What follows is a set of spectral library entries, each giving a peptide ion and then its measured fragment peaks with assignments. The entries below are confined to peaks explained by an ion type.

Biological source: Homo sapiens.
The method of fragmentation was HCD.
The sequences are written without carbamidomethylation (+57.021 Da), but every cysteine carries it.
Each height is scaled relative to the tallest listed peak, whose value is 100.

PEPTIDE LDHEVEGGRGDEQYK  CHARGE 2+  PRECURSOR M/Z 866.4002
129.102	5	y1-H2O
136.076	5	imm(Y)
147.113	7	y1
267.108	23	internal-HE
310.177	10	y2
348.166	6	b3-H2O
366.176	42	b3
477.213	6	b4-H2O
495.220	48	b4
567.280	24	y4
576.281	8	b5-H2O
594.288	29	b5
674.817	7	y12-H2O(2+)
711.814	32	b13(2+)
723.335	21	b6
739.316	6	y6
743.348	6	y13-H2O(2+)
743.834	9	y13-NH3(2+)
752.346	100	y13(2+)
793.346	25	b14(2+)
801.349	7	y14-NH3(2+)
809.862	13	y14(2+)
857.386	36	p-H2O(2+)
1009.465	39	y9
1138.521	49	y10
1165.520	19	b11
1237.578	47	y11
1294.575	9	b12
1366.625	28	y12
1422.617	19	b13
Estimated confidence: confident

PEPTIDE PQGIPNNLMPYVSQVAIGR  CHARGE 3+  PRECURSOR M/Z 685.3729
136.077	2	imm(Y)
175.121	2	y1
212.105	2	internal-PN
216.099	3	internal-SQ
226.120	4	b2
232.142	7	y2
233.130	18	internal-PY-CO
261.125	20	internal-PY
283.142	7	b3
315.169	2	internal-VSQ
326.148	12	internal-PNN
345.227	5	y3
360.194	7	internal-PYV
368.232	8	a4
386.206	1	internal-SQVA
392.167	2	internal-MPY
396.227	24	b4
416.265	15	y4
439.234	10	internal-IPNN
447.227	2	internal-PYVS
493.279	2	b5
515.334	11	y5
545.310	15	y10(2+)
570.275	5	internal-PNNLM
575.289	2	internal-PYVSQ
607.325	10	b6
610.833	2	y11(2+)
626.366	2	y6-NH3
643.395	7	y6
674.354	2	internal-PYVSQV
693.371	2	a7
704.343	15	b7-NH3
721.369	47	b7
730.426	36	y7
806.457	3	a8
817.428	9	b8-NH3
829.496	22	y8
834.454	18	b8
937.500	1	a9
948.468	7	b9-NH3
965.495	9	b9
992.558	10	y9
1071.598	2	y10-H2O
1072.594	3	y10-NH3
1089.614	100	y10
1220.655	8	y11
1225.613	2	b11
Estimated confidence: confident

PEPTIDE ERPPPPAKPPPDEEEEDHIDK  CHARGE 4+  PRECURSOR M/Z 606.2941
240.632	52	b4(2+)
262.140	26	y2
269.124	22	b2-NH3
286.151	38	b2
289.158	37	b5(2+)
297.191	9	internal-PAK
337.684	12	b6(2+)
375.222	11	y3
383.204	74	b3
394.245	10	internal-PPAK
407.192	21	internal-PPPD
476.772	10	b9-H2O(2+)
484.876	24	y12(3+)
485.777	22	b9(2+)
512.284	12	y4
517.230	39	y13(3+)
517.562	43	y13(3+) M+1
627.308	10	y5
640.339	25	b12(2+)
678.283	24	y11(2+)
695.857	8	b13-H2O(2+)
704.863	25	b13(2+)
717.405	28	a7
717.809	9	y12-H2O(2+)
726.810	96	y12(2+)
745.398	87	b7
756.350	33	y6
766.329	11	y13-H2O(2+)
769.386	12	b14(2+)
775.334	100	y13(2+)
867.392	10	y7-H2O
873.495	92	b8
885.395	31	y7
1014.438	12	y8
1355.557	12	y11
Estimated confidence: confident

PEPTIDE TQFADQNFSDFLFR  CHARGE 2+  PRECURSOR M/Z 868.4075
120.081	72	imm(F)
175.119	16	y1
212.103	7	b2-H2O
230.114	100	b2
233.165	9	internal-FL-CO
261.160	6	internal-FL
322.188	11	y2
377.181	32	b3
435.272	7	y3
448.220	8	b4
582.341	35	y4
784.395	43	y6
859.410	10	p-H2O(2+)
931.460	43	y7
1045.504	41	y8
1156.548	34	y9-NH3
1173.569	28	y9
1288.599	59	y10
1359.635	50	y11
1506.709	81	y12
Estimated confidence: confident

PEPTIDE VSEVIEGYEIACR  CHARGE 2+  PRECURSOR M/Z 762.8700
102.055	11	imm(E)
136.076	23	imm(Y)
159.113	6	a2
169.098	7	b2-H2O
175.119	19	y1
187.108	19	b2
217.081	18	internal-SE
229.119	17	internal-EV
298.140	61	b3-H2O
316.151	70	b3
335.149	7	y2
387.224	18	a4
406.188	11	y3
415.218	36	b4
429.236	6	internal-SEVI
519.273	10	y4
648.315	11	y5
811.380	7	y6
868.398	90	y7
979.422	6	y8-H2O
997.440	100	y8
1110.528	70	y9
1209.591	8	y10
Estimated confidence: confident

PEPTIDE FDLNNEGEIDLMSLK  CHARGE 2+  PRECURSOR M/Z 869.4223
102.056	16	imm(E)
120.081	94	imm(F)
129.103	31	y1-H2O
130.087	20	y1-NH3
147.113	42	y1
173.129	9	internal-SL-CO
183.113	12	internal-SL-H2O
201.124	32	internal-SL
226.083	9	internal-NE-H2O
228.135	22	internal-LN
229.093	11	internal-NN
229.119	40	internal-DL
235.108	27	a2
244.093	12	internal-NE
260.197	16	y2
263.103	65	b2
347.229	48	y3
376.188	13	b3
478.270	33	y4
490.230	13	b4
587.248	13	b5-NH3
591.354	36	y5
706.380	38	y6
716.287	10	b6-NH3
819.466	33	y7
948.511	16	y8
1005.529	100	y9
1134.573	35	y10
1248.618	36	y11
1345.631	10	y12-NH3
1362.659	26	y12
Estimated confidence: confident